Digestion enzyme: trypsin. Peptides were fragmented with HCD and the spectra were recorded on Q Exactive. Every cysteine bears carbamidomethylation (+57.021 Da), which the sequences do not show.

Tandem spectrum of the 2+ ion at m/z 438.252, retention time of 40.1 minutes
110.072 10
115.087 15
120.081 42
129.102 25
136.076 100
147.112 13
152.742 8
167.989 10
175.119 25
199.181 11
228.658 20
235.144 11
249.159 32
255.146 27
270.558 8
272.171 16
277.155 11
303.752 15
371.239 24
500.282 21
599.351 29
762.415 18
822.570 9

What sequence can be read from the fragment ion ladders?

The precursor ion at m/z 438.252 carries charge 2+, so its neutral mass is 874.489 Da.

Start at 19.018 (water plus a proton) and follow the y series from the C-terminus:
y1 175.119: +156.101 = R
y2 272.171: +97.052 = P
y3 371.239: +99.068 = V
y4 500.282: +129.043 = E
y5 599.351: +99.069 = V
y6 762.415: +163.064 = Y
The gap from the last y ion to the whole peptide (MH+) is 113.08, which corresponds to L/I

The match is the peptide LYVEVPR. Its calculated mass is 874.491 Da. Note that the steps do not separate L from I.

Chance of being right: 99%
Fragment assignments:
  175.119 y1+
  272.171 y2+
  371.239 y3+
  500.282 y4+
  599.351 y5+
  762.415 y6+
  277.155 b2+
  255.146 y2-NH3+
  249.159 a2+
  136.076 imm. Y